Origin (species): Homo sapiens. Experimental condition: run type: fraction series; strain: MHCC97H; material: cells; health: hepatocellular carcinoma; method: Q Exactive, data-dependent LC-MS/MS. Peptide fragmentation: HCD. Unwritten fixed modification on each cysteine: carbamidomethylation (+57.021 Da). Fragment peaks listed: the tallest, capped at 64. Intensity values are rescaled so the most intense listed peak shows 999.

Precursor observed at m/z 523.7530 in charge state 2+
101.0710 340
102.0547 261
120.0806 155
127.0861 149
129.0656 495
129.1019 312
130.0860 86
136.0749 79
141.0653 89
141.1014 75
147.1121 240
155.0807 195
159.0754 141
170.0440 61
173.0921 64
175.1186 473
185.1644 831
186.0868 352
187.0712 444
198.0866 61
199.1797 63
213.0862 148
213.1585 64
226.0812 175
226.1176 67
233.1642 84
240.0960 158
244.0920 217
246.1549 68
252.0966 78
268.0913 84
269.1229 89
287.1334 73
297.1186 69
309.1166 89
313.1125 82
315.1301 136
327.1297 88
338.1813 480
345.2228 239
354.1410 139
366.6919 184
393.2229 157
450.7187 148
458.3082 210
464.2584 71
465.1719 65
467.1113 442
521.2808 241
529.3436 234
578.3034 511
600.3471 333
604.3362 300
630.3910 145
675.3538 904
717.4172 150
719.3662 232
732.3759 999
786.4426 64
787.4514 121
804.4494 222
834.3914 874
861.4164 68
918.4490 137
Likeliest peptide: GAGEGPGGAFAR
Match probability: 99%
Monoisotopic mass: 1045.4941 Da; Precursor error: -2.5 ppm; Share of listed intensity explained: 54%; Bonds covered: 10 of 11; Stretches of unproven order: G1-A2
Labelled peaks:
- a2, 101.0710
- imm. E, 102.0547
- imm. F, 120.0806
- GP-CO internal, 127.0861
- b2, 129.0656
- GP internal, 155.0807
- GE-CO internal, 159.0754
- y1, 175.1186
- b3, 186.0868
- GE internal, 187.0712
- GEG-H2O internal, 226.0812
- GEG internal, 244.0920
- y2, 246.1549
- GPGG internal, 269.1229
- a4, 287.1334
- b4-H2O, 297.1186
- b4, 315.1301
- y7++, 338.1813
- b5-H2O, 354.1410
- y8++, 366.6919
- y3, 393.2229
- y10-H2O++, 450.7187
- y4, 464.2584
- y5, 521.2808
- y6, 578.3034
- y7, 675.3538
- y8, 732.3759
- y9, 861.4164